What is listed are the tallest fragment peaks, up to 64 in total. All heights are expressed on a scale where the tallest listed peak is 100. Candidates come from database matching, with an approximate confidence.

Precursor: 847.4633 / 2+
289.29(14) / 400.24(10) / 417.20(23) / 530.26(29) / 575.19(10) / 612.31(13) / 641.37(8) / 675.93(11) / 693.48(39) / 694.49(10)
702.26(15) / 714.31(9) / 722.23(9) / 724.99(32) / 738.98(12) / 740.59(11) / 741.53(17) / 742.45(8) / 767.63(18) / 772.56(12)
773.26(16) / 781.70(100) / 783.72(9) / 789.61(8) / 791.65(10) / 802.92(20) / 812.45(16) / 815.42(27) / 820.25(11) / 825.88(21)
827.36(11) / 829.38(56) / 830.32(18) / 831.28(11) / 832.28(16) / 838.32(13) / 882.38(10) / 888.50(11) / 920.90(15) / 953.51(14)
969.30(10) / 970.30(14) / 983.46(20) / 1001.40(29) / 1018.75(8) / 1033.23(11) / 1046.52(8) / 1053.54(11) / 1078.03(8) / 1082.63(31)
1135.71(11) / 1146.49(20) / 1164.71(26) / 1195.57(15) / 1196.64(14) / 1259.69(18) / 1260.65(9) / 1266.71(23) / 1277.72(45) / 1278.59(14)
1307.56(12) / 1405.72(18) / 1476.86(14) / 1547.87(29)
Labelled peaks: 289.29 is y3+; 400.24 is a5+ or y4-NH3+; 417.20 is y4+; 530.26 is y5+; 612.31 is b7+; 693.48 is y6+; 694.49 is y6+ 13C; 741.53 is b8+; 742.45 is b8+ 13C; 838.32 is precursor-H2O++; 888.50 is b9+; 953.51 is y8+; 983.46 is b10-H2O+; 1001.40 is b10+; 1082.63 is y9+; 1146.49 is b11-H2O+; 1164.71 is b11+; 1195.57 is y10+; 1196.64 is y10+ 13C; 1259.69 is b12-H2O+; 1260.65 is b12-H2O+ 13C; 1266.71 is y11+; 1277.72 is b12+; 1278.59 is b12+ 13C; 1405.72 is b13+; 1476.86 is b14+; 1547.87 is b15+
Peptide call: AAATLALEM[Oxidation]LYIQAAK, 0.99
Modified residues: oxidation on M9
Calculated monoisotopic mass: 1692.9120 Da
Share of listed intensity explained: 46%
Bond coverage: 11 of 15
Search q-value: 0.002
From protein: Agmatinase (speB, P60652)
Position in protein: 288-303
Peptide ends: one end was not made by the enzyme

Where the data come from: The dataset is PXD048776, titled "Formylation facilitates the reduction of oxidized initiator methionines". Sample: Escherichia coli. Recorded for this sample: method: C18 nanoLC, Orbitrap Fusion Lumos, positive mode, DDA CID. The protease used was trypsin. Peptide fragmentation: CID. Fragment masses are of low resolution, good to about 0.5 m/z.